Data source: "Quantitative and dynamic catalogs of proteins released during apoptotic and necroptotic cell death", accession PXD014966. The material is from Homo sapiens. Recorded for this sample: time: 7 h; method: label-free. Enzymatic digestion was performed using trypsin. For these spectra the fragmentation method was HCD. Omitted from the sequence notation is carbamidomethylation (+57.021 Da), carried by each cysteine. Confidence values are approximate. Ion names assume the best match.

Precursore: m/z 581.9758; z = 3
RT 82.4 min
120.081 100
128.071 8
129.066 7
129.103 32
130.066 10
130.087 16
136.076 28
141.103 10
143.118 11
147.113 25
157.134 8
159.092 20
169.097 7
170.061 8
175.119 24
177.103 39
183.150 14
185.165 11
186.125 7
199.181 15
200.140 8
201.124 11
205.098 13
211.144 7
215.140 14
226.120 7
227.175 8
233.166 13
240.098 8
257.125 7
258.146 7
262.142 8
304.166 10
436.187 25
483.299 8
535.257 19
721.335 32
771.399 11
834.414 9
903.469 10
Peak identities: 147.113 y(1); 436.187 y(3); 535.257 y(4); 721.335 y(5); 834.414 y(6); 227.175 b(2); 483.299 b(4); 129.103 y(1)-H2O; 130.087 y(1)-NH3; 258.146 y(2)-H2O; 130.066 y(2)-NH3²⁺; 199.181 a(2); 159.092 imm(W)
Proposed peptides:
#1 LIQQVAQEIWVCEK (99%)
Calculated monoisotopic mass: 1742.9025 Da
Precursor mass error: +1.7 ppm
Cleavages seen: 7 of 13
Residues the ladder does not order: V5-E8, C12-E13